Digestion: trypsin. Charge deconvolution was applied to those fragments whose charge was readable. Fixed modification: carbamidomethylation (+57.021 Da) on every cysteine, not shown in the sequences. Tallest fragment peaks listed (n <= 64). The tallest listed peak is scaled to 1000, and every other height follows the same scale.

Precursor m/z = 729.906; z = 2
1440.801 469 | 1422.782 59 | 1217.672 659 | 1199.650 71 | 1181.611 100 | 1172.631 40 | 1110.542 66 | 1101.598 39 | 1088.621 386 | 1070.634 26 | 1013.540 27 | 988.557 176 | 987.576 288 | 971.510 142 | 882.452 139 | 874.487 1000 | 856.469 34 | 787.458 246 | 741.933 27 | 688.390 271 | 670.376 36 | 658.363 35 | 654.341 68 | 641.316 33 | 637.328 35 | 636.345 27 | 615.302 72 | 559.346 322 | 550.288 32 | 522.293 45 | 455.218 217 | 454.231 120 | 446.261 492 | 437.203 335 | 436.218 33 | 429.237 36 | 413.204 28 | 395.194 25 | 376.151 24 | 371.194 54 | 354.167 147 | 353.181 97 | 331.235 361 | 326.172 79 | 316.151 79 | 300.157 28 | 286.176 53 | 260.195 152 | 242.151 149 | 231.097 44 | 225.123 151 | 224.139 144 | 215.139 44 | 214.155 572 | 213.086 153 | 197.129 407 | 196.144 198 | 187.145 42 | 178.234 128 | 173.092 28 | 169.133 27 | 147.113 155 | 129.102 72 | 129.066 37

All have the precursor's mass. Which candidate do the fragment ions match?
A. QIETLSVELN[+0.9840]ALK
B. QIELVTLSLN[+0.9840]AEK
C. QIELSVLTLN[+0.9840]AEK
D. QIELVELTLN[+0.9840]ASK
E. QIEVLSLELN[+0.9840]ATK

A
Totals of matched b and y ions: 13 for A, 5 for B, 6 for C, 5 for D and 6 for E.

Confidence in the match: 0.99
Fragment ions:
y1-H2O 129.10
y1 147.11
internal TL-CO 187.15
internal TL-H2O 197.13
internal ET-H2O 213.09
a2 214.16
internal TL 215.14
b2-H2O 224.14
b2-NH3 225.12
internal ET 231.10
b2 242.15
y2 260.20
internal LN[+0.9840]A 300.16
internal SVE 316.15
y3 331.24
b3-H2O 353.18
b3-NH3 354.17
b3 371.19
y4-NH3 429.24
y4 446.26
b4-H2O 454.23
b4-NH3 455.22
y5 559.35
b6-H2O 654.34
y6-H2O 670.38
y6 688.39
y7 787.46
y8 874.49
b8-H2O 882.45
y9 987.58
y10 1088.62
b11-H2O 1181.61
y11-H2O 1199.65
y11 1217.67